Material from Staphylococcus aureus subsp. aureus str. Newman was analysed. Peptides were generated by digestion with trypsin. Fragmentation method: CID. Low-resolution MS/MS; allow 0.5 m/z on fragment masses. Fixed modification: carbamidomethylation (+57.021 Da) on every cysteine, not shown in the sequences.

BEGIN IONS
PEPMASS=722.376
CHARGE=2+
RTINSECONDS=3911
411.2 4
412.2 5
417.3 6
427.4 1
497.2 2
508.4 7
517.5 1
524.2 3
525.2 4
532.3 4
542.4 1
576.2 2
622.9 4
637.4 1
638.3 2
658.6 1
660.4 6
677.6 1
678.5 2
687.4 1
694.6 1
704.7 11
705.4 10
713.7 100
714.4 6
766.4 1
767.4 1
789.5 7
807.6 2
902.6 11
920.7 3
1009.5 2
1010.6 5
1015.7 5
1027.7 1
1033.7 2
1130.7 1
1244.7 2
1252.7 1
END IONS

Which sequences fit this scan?
QANDIIEKDLER
Conf.: 99%

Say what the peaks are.
  411.2 b4-H2O
  412.2 b4-NH3
  417.3 y3
  508.4 y8^2
  524.2 b5-H2O
  525.2 b5-NH3
  532.3 y4
  542.4 b5
  622.9 y10^2
  637.4 b6-H2O
  638.3 b6-NH3
  660.4 y5
  713.7 prec-H2O^2
  766.4 b7-H2O
  789.5 y6
  902.6 y7
  1009.5 b9-H2O
  1010.6 b9-NH3
  1015.7 y8

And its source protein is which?
Adenylosuccinate lyase (purB, Q99SX9), residues 108 to 119.

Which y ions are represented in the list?
y3, y4, y5, y6, y7, y8 and y10.

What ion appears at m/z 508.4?
At m/z 508.4: y8^2, corresponding to the last 8 residues (IIEKDLER), charge 2+.